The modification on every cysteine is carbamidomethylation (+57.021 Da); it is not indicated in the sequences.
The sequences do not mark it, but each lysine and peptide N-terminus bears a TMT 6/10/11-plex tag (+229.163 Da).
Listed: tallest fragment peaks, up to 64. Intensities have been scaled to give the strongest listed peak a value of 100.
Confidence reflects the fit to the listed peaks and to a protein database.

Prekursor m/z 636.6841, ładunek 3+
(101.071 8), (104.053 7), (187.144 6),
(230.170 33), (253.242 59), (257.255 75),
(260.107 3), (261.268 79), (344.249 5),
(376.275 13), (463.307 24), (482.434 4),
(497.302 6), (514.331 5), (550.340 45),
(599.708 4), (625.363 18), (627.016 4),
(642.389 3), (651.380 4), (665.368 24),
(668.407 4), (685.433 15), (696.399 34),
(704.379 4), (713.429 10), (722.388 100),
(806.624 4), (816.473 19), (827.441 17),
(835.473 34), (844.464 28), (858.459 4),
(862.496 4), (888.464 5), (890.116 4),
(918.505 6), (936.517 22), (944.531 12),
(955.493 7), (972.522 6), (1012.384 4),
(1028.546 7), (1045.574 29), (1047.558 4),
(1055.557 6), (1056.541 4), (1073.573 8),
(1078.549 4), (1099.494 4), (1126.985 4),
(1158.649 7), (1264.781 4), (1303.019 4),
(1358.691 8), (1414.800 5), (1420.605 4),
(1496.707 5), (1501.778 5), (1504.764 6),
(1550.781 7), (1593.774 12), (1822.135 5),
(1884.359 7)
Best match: RQQAMQTLGDSSK (prob. 0.99)
Molecular formula: C73[13C]8H140N22[15N]2O26S; Calculated monoisotopic mass: 1907.0300 Da; Precursor mass error: +0.2 ppm
Labelled peaks: 376.275 [y1] | 463.307 [y2] | 550.340 [y3] | 665.368 [y4] | 722.388 [y5] | 835.473 [y6] | 936.517 [y7] | 514.331 [b2] | 642.389 [b3] | 713.429 [b4] | 844.464 [b5] | 972.522 [b6] | 1073.573 [b7] | 1358.691 [b10] | 704.379 [y5-H2O] | 918.505 [y7-H2O] | 1047.558 [y8-NH3] | 1504.764 [y12-H2O] | 497.302 [b2-NH3] | 625.363 [b3-NH3] | 696.399 [b4-NH3] | 827.441 [b5-NH3] | 955.493 [b6-NH3] | 1055.557 [b7-H2O] | 1056.541 [b7-NH3] | 685.433 [a4] | 816.473 [a5] | 944.531 [a6] | 1045.574 [a7] | 260.107 [internal MQ] | 101.071 [immonium Q] | 104.053 [immonium M] | 230.170 [tag ion]

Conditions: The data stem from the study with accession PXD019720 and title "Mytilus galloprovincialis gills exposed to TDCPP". Taxon: Mytilus galloprovincialis. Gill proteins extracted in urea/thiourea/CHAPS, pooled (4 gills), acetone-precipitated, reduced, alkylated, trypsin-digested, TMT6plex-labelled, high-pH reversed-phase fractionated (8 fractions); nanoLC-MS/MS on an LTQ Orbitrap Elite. The sample: run type: fraction series; material: gills; mixed conditions: control, solvent control (acetone) and TDCPP 10 µg/L at 7 and 28 days; extract: high pH reversed-phase peptide fraction; fraction: fraction 5. The sample was digested using trypsin. The mass spectrometer was LTQ Orbitrap Elite.